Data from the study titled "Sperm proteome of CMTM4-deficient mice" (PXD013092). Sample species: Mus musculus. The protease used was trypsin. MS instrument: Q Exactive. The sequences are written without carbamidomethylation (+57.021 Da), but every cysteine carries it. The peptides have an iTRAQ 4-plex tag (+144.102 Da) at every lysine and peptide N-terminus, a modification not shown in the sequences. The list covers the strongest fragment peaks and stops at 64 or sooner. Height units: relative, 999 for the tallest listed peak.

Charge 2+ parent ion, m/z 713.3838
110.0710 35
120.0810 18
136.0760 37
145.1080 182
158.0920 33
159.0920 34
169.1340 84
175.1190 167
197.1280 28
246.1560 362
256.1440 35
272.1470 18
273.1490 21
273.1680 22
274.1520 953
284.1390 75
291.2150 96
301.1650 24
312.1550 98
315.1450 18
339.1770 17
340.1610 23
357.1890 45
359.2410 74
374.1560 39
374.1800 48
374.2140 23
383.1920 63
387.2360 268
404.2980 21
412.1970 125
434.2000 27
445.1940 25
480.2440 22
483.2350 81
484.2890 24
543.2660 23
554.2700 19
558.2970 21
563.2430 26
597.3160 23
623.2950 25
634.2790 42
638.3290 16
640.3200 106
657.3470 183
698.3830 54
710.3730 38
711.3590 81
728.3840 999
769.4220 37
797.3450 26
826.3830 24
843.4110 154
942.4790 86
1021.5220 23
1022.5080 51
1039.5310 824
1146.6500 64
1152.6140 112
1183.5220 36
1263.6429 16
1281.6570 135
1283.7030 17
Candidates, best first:
* EIPVDAPWQAR [confident]
Chemical formula: C62[13C]3H100N17[15N]O18; Explained intensity: 85%; Bonds covered: 9 of 10; From protein: Amine oxidase [flavin-containing] A (Maoa, Q64133); Protein's organism: Mus musculus; Residues whose order the peaks leave open: P7-W8
Matched peaks: {"whole tag": 145.1080, "y1-NH3": 158.0920, "imm. W": 159.0920, "int(PV-CO)": 169.1340, "y1": 175.1190, "int(PV)": 197.1280, "y2": 246.1560, "int(PW-CO)": 256.1440, "b1": 274.1520, "int(PW)": 284.1390, "int(PVD)": 312.1550, "int(WQ)": 315.1450, "y3-NH3": 357.1890, "a2": 359.2410, "y3": 374.2140, "int(PVDA)": 383.1920, "b2": 387.2360, "int(PWQ)": 412.1970, "int(PVDAP)": 480.2440, "int(APWQ)": 483.2350, "b3": 484.2890, "y4-NH3": 543.2660, "y5-NH3": 640.3200, "y5": 657.3470, "b5": 698.3830, "y6-NH3": 711.3590, "y6": 728.3840, "b6": 769.4220, "y7-NH3": 826.3830, "y7": 843.4110, "y8": 942.4790, "y9-H2O": 1021.5220, "y9-NH3": 1022.5080, "y9": 1039.5310, "y10": 1152.6140}